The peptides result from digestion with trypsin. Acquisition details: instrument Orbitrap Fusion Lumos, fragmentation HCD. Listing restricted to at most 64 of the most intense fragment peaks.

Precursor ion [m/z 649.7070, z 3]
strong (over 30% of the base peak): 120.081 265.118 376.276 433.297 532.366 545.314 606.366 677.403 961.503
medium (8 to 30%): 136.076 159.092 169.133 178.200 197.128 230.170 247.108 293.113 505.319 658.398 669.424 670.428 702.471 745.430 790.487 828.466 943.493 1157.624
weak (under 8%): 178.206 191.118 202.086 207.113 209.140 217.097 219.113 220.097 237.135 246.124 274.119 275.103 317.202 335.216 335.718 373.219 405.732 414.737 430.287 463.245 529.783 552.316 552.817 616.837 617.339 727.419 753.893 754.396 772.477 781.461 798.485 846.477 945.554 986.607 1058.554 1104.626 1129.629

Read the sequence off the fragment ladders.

A neutral mass of 1946.099 Da follows from the precursor at m/z 649.7070 with charge 3+.

The y ions, taken from the C-terminus, build up from water plus a proton (19.018):
y1 376.276: +357.258 = K(+229.16)
y2 505.319: +129.043 = E
y3 606.366: +101.047 = T
y4 677.403: +71.037 = A
y5 790.487: +113.084 = L/I
y7 986.607: +196.120 = maybe P + V; order not shown
From: last y ion; to: whole peptide (MH+); difference: 960.50 = a gap that this step does not resolve

b series, read from the N-terminus, starting from a proton (1.007):
b1 317.202: +316.195 = S with the terminal +229.16
b2 430.287: +113.085 = L/I
b3 545.314: +115.027 = D
b4 658.398: +113.084 = L/I
b5 745.430: +87.032 = S
b6 846.477: +101.047 = T
b7 961.503: +115.026 = D
b8 1058.554: +97.051 = P
b9 1157.624: +99.070 = V

The peptide in the match is (tmt)-SLDLSTDPVLATEK(tmt), at 1946.098 Da by calculation. Caveat: nothing in these steps tells L from I.

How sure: very high, 99%
Fragment assignments:
376.28	y1
505.32	y2
606.37	y3
677.40	y4
790.49	y5
986.61	y7
317.20	b1
430.29	b2
545.31	b3
658.40	b4
745.43	b5
846.48	b6
961.50	b7
1058.55	b8
1157.62	b9
772.48	y5-H2O
727.42	b5-H2O
828.47	b6-H2O
943.49	b7-H2O
1129.63	a9
169.13	internal-PV-CO
197.13	internal-PV
230.17	whole tag